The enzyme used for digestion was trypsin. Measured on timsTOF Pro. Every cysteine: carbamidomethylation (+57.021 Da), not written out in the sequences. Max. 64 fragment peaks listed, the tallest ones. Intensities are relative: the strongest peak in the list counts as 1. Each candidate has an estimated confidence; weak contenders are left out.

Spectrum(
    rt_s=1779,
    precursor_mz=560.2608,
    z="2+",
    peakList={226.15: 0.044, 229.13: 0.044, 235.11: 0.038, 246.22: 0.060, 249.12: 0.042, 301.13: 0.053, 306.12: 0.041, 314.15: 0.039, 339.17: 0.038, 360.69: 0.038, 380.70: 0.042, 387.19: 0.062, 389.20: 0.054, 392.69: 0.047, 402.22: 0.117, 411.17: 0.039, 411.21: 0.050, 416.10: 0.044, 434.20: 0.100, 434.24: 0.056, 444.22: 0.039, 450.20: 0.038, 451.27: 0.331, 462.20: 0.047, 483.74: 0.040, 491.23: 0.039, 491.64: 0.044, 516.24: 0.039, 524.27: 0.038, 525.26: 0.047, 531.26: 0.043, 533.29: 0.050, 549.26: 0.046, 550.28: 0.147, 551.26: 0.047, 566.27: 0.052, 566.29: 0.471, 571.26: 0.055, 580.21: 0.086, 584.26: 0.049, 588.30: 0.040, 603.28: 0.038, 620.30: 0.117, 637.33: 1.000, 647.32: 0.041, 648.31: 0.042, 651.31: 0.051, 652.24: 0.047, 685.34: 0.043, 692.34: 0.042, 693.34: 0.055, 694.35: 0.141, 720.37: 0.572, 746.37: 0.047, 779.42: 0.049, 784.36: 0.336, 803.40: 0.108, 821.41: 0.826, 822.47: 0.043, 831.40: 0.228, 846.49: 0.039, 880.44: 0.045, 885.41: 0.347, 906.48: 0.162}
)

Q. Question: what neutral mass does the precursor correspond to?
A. Using (m/z − 1.00728) × 2, the mass is 1118.507 Da.

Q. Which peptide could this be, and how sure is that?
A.
#1 AYTM[+15.9949]ADYLR [confident]

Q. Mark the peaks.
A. 235.11 = b2, 360.69 = y6-CH4SO(2+), 392.69 = y6(2+), 434.20 = y7-H2O(2+), 434.24 = y3-NH3, 451.27 = y3, 549.26 = y4-NH3, 551.26 = p-H2O(2+), 566.29 = y4, 620.30 = y5-NH3, 637.33 = y5, 720.37 = y6-CH4SO, 784.36 = y6, 821.41 = y7-CH4SO, 885.41 = y7

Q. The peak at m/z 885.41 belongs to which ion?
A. m/z 885.41 is y7: the last 7 residues (TMADYLR), charge 1+.

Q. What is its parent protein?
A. Profilin (A0A8C7NEW9, Oncorhynchus mykiss), residues 127 to 135 (not unique: other genes encoding it, 3).

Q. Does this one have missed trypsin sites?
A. Missed cleavages: none.